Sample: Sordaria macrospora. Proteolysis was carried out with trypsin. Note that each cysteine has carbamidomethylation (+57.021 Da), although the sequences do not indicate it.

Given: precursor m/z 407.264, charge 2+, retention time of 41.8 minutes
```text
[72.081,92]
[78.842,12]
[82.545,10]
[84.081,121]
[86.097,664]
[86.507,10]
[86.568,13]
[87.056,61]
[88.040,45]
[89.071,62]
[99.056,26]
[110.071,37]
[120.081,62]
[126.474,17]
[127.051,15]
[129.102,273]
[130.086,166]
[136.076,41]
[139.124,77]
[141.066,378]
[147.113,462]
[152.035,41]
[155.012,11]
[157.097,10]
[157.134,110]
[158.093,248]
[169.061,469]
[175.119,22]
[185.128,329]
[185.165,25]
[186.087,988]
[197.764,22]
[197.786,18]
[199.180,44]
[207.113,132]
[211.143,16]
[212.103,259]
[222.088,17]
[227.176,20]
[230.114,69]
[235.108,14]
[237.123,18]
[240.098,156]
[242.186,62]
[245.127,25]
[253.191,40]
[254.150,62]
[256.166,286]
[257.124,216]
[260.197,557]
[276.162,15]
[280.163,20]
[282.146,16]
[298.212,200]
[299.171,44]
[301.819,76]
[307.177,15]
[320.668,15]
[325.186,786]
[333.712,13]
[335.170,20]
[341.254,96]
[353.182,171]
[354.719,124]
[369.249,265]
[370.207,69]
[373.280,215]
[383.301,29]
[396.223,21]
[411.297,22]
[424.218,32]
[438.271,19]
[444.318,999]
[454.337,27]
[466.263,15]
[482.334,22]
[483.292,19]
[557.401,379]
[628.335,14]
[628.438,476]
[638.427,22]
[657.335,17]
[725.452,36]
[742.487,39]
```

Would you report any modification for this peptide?
None.

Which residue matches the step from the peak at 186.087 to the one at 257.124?
They sit 71.037 apart, and that matches alanine (A) (residue mass 71.037).

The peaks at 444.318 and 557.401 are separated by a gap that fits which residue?
The gap equals 113.083 and corresponds to leucine or isoleucine (L/I), which has a residue mass of 113.084.

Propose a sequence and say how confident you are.
#1 ANALALLK (prob. 99%)

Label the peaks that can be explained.
84.081 -> imm(K-NH3), 86.097 -> imm(L/I), 87.056 -> imm(N), 129.102 -> y1-H2O, 130.086 -> y1-NH3, 147.113 -> y1, 157.134 -> internal AL-CO, 158.093 -> a2, 169.061 -> b2-NH3, 185.128 -> internal AL, 186.087 -> b2, 199.180 -> internal LL-CO, 227.176 -> internal LL, 240.098 -> b3-NH3, 242.186 -> y2-H2O, 256.166 -> internal ALA, 257.124 -> b3, 260.197 -> y2, 298.212 -> internal LAL, 299.171 -> internal NAL, 353.182 -> b4-NH3, 369.249 -> internal ALAL, 370.207 -> b4, 373.280 -> y3, 411.297 -> internal LALL, 424.218 -> b5-NH3, 444.318 -> y4, 557.401 -> y5, 628.438 -> y6, 725.452 -> y7-NH3, 742.487 -> y7

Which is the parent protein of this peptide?
Large ribosomal subunit protein uL4 C-terminal domain-containing protein (SMACR_02606, A0A8S9A057), residues 165 to 172.